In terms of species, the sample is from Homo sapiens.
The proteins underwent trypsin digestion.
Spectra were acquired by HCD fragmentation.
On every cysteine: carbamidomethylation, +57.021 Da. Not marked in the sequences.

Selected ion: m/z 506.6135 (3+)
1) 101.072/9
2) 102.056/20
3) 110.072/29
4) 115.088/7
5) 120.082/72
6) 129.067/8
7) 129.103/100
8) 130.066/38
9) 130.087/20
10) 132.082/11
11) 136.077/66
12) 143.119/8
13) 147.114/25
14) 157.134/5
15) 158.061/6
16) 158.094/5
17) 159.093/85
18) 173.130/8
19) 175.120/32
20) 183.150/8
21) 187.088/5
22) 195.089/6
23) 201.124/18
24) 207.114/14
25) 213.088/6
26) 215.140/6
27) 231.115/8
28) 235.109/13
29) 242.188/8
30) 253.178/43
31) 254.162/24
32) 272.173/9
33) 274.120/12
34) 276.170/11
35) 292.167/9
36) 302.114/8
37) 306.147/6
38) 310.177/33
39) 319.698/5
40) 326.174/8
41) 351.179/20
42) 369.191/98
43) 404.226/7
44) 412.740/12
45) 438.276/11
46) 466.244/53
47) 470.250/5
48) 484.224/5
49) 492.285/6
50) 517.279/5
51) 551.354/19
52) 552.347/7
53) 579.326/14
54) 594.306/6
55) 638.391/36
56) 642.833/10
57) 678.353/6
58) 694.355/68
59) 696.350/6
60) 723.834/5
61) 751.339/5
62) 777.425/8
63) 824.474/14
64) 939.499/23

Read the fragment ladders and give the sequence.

With a charge of 3+, the precursor at m/z 506.6135 amounts to 1516.819 Da as a neutral molecule.

y series, read from the C-terminus, starting from water plus a proton (19.018):
y1 147.114: +128.096 = K
y2 310.177: +163.063 = Y
y3 438.276: +128.099 = K
y4 551.354: +113.078 = L/I
y5 638.391: +87.037 = S
y6 824.474: +186.083 = W
y7 939.499: +115.025 = D
Step from the final y ion to the whole peptide (MH+): 578.33 = a gap, not read here

The b ladder begins at 1.007 (a proton) and is read from the N-terminus:
b2 254.162: +253.155 = tentatively P + R, order unknown
b3 369.191: +115.029 = D
b4 466.244: +97.053 = P
b5 579.326: +113.082 = L/I
b6 694.355: +115.029 = D

Sequence with mass gaps: <253.155>DPLDWSLKYK. L = Leu or Ile.

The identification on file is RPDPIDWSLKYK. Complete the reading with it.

RP accounts for the 253.155 gap (calc. 253.154).
Calculated mass 1516.804 Da; observed 1516.819 Da.

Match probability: 99%
Peak labels:
y1-H2O	129.10
y1-NH3	130.09
imm(Y)	136.08
y1	147.11
imm(W)	159.09
int SL-CO	173.13
int SL	201.12
int PD	213.09
int LK	242.19
b2	254.16
int WS	274.12
y2-H2O	292.17
int DW	302.11
y2	310.18
y5 2+	319.70
int DPI	326.17
b3-H2O	351.18
b3	369.19
y6-NH3 2+	404.23
y6 2+	412.74
y3	438.28
b4	466.24
y7 2+	470.25
int SLKY	492.29
y4	551.35
b5	579.33
y5	638.39
b6	694.36
y6	824.47
y7	939.50